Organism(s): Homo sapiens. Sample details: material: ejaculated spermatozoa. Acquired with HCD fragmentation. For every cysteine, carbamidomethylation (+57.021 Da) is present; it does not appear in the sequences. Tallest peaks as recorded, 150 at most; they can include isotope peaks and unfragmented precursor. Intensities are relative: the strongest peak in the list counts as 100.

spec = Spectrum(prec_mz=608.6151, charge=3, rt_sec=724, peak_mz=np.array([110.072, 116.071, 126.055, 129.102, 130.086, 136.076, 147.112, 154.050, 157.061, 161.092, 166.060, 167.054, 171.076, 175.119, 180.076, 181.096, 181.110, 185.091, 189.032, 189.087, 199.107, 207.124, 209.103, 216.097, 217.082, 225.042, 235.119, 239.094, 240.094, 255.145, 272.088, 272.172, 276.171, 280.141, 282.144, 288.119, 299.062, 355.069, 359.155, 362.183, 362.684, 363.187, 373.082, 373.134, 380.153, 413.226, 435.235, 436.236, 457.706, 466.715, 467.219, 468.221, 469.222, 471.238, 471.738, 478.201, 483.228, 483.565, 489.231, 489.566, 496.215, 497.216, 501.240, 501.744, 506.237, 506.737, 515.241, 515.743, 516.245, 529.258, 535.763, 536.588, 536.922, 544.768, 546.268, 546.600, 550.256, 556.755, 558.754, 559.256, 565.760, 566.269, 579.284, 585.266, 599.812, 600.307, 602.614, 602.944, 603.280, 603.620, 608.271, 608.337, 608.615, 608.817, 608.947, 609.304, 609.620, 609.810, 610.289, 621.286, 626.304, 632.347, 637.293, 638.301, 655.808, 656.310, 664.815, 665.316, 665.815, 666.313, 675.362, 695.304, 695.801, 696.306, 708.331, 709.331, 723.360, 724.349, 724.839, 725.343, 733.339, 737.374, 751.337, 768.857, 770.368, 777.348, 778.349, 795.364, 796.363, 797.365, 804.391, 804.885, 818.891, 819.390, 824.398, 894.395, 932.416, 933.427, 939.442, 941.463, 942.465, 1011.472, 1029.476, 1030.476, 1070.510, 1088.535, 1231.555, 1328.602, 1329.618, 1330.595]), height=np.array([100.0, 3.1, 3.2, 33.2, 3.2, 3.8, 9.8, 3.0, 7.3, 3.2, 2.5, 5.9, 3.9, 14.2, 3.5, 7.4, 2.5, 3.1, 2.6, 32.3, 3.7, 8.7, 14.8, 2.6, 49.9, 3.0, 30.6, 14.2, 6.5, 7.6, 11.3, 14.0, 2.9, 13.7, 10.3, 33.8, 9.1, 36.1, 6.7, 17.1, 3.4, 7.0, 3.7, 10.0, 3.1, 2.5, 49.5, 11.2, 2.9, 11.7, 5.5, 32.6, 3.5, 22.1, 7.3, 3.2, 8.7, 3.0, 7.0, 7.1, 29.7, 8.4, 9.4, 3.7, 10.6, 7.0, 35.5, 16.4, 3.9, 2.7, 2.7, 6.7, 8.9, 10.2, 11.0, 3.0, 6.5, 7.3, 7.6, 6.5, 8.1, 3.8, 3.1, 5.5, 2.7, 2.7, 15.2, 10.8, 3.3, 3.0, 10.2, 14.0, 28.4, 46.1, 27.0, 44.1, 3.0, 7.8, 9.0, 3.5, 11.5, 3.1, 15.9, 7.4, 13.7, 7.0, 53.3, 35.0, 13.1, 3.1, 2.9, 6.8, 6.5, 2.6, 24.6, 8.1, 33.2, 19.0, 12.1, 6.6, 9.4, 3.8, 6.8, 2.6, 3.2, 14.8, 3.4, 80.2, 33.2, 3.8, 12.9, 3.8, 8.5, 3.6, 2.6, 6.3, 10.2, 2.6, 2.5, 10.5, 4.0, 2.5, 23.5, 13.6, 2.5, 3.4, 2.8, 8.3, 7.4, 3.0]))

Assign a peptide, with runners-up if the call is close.
#1 SEAAHPTTPHSASDYPR: 0.99

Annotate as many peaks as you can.
110.072	imm H
136.076	imm Y
175.119	y1
181.096	int PT-H2O
181.110	int AH-CO
189.087	a2
199.107	int PT
207.124	int HP-CO
209.103	int AH
217.082	b2
235.119	int HP
255.145	y2-NH3
272.172	y2
280.141	int AAH
288.119	b3
359.155	b4
435.235	y3
436.236	y3+i
457.706	y8-H2O^2
466.715	y8^2
467.219	y8^2+i
468.221	a5
469.222	a5+i
478.201	b5-H2O
496.215	b5
497.216	b5+i
506.237	b10-H2O^2
506.737	b10-H2O^2+i
515.241	b10^2
515.743	b10^2+i
516.245	b10^2+2i
536.588	y15^3
536.922	y15^3+i
550.256	y4
556.755	y10-H2O^2
558.754	b11^2
559.256	b11^2+i
565.760	y10^2
585.266	b12-H2O^2
602.614	precursor-H2O^3
602.944	precursor-H2O^3+i
603.280	precursor-H2O^3+2i
603.620	precursor-H2O^3+3i
608.615	precursor^3
608.947	precursor^3+i
637.293	y5
638.301	y5+i
655.808	y12-H2O^2
656.310	y12-H2O^2+i
664.815	y12^2
665.316	y12^2+i
665.815	y12^2+2i
666.313	y12^2+3i
695.304	b14^2
695.801	b14^2+i
696.306	b14^2+2i
708.331	y6
709.331	y6+i
724.839	y13-NH3^2
725.343	y13-NH3^2+i
733.339	y13^2
768.857	y14^2
777.348	b8-H2O
778.349	b8-H2O+i
795.364	b8
796.363	b8+i
797.365	b8+2i
804.391	y15^2
932.416	y8
933.427	y8+i
1011.472	b10-H2O
1029.476	b10
1030.476	b10+i
1231.555	y11